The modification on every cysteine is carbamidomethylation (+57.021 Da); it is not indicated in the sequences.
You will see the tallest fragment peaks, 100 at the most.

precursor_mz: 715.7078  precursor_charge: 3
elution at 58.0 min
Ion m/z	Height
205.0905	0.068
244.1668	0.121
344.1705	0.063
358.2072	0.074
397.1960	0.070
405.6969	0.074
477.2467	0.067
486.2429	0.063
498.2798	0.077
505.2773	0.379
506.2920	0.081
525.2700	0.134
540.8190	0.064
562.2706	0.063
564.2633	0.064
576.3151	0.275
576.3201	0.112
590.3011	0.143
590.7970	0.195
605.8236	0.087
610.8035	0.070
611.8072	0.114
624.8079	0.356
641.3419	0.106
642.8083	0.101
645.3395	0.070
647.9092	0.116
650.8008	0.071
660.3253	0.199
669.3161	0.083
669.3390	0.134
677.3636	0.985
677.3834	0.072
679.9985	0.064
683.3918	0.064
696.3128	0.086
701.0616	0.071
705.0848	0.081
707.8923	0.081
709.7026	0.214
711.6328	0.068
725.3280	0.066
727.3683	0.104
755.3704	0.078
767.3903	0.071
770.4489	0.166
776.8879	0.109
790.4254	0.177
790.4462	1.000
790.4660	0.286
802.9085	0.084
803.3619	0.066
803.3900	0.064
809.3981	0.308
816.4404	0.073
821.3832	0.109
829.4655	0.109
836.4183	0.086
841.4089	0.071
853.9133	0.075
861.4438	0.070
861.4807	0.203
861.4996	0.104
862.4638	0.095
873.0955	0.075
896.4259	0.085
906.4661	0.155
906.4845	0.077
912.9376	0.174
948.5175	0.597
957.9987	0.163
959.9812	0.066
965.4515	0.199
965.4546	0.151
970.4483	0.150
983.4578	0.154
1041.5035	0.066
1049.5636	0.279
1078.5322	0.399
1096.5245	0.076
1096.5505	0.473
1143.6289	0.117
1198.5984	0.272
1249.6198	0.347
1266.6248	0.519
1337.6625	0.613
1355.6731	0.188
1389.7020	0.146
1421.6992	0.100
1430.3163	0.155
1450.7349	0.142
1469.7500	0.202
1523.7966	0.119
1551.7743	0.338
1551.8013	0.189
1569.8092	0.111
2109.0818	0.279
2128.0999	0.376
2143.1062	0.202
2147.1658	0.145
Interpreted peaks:
244.1668,y2
358.2072,y3
505.2773,y4
576.3151,y5
677.3636,y6
790.4462,y7
861.4807,y8
948.5175,y9
1049.5636,y10
696.3128,b7
809.3981,b8
896.4259,b9
983.4578,b10
1096.5505,b11
642.8083,b13(2+)
1355.6731,b14
1569.8092,b16
660.3253,y6-NH3
965.4515,b10-H2O
1078.5322,b11-H2O
590.3011,b12-H2O(2+)
1266.6248,b13-H2O
1337.6625,b14-H2O
669.3390,b14-H2O(2+)
1450.7349,b15-H2O
1551.7743,b16-H2O
709.7026,precursor-H2O(3+)
Sequence: SAHPM(+15.99)GVLSSLTSALTAFNPK (high, 99%)
PTMs: oxidation on M5
Elemental formula: C94H153N25O30S
Theoretical neutral mass: 2144.0936 Da
Mass error: +3.7 ppm
Share of listed intensity explained: 49%
Bond coverage: 13 of 20
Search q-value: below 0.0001
Measured neutral mass: 2144.102 Da
Order taken from the database: S1-V7, P20-K21

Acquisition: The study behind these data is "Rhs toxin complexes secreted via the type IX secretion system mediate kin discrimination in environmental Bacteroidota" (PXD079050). The sample comes from Chryseobacterium nematophagum. Sample conditions: material: culture supernatant (secreted proteins); time: overnight culture; extract: TCA precipitation. Proteins were proteolysed with trypsin. The experiment used timsTOF HT as its mass spectrometer.